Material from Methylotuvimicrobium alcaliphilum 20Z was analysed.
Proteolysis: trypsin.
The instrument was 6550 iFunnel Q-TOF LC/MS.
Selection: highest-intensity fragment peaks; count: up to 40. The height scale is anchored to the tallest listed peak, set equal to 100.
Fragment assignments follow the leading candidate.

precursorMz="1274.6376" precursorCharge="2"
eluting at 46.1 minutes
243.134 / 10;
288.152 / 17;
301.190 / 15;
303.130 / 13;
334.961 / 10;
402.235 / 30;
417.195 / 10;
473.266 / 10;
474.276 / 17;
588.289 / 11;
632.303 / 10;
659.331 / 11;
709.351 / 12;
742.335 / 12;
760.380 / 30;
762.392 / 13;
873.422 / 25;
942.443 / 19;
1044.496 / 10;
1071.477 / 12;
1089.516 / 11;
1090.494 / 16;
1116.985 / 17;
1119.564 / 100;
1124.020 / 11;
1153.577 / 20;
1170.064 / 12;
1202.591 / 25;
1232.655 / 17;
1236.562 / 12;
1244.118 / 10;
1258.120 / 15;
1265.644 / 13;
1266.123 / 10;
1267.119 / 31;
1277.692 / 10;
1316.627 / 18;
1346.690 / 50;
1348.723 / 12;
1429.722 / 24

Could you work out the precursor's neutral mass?
Result 2547.261 Da; calc: (m/z − 1.00728) × 2.

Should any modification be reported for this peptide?
None to report.

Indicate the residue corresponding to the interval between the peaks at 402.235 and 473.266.
The two peaks differ by 71.031; this matches alanine (A), residue mass 71.037.

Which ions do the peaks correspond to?
- 243.13: b2
- 301.19: y3
- 303.13: internal SSQ
- 402.24: y4
- 417.20: internal ELSS
- 473.27: y5
- 588.29: y6
- 659.33: y7
- 760.38: y8
- 873.42: b8
- 1044.50: y20-H2O++
- 1071.48: b10-H2O
- 1089.52: b10
- 1119.56: y11
- 1153.58: y22++
- 1202.59: b11
- 1232.66: y12
- 1265.64: prec-H2O++
- 1266.12: prec-NH3++
- 1316.63: b12
- 1346.69: y13
- 1429.72: b13

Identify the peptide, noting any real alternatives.
IELSSSQQTDINLPYVTADATGPK (99%)

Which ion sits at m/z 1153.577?
m/z: 1153.577 | Ion: y22++ | Description: the last 22 residues (LSSSQQTDINLPYVTADATGPK), charge 2+

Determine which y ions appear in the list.
y3, y4, y5, y6, y7, y8, y11, y12, y13 and y22.